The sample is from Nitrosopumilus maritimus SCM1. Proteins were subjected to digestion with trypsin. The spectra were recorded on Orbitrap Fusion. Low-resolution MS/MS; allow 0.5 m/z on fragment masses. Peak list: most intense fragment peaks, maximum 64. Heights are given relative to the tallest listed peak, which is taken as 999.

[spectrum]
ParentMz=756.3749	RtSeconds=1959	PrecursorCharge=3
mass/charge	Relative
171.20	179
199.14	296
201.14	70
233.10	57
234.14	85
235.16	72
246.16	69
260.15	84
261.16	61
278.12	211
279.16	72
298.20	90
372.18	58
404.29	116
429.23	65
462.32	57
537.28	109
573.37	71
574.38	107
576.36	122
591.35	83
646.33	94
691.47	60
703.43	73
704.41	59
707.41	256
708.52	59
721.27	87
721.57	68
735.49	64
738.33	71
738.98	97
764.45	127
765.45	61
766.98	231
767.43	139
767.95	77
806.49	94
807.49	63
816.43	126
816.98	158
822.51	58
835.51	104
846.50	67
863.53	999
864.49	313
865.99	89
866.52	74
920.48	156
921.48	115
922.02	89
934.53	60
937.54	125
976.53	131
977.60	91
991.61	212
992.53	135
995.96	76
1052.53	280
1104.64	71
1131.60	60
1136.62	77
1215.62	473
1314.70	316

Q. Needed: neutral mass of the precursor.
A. Mass (neutral) 2266.103 Da, computed as (m/z − 1.00728) × 3.

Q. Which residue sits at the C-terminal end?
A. K, lysine.

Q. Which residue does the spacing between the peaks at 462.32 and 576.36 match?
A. A gap of 114.04 fits asparagine (N), residue mass 114.04.

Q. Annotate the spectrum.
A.
- 234.14: y2
- 462.32: y4
- 537.28: b4
- 576.36: y5
- 646.33: b11 2+
- 707.41: y6
- 708.52: y6 M+1
- 764.45: b6
- 765.45: b6 M+1
- 806.49: y7
- 807.49: y7 M+1
- 835.51: a7
- 863.53: y8 or b7
- 865.99: y16 2+
- 920.48: b8
- 921.48: b8 M+1
- 976.53: y9
- 977.60: y9 M+1
- 1131.60: b10
- 1136.62: y10

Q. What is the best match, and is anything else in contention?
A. KYNMQVVGPNC(+57.02)LGVMNLDSK (0.99)

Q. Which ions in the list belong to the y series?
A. y2, y4, y5, y6, y7, y9, y10 and y16.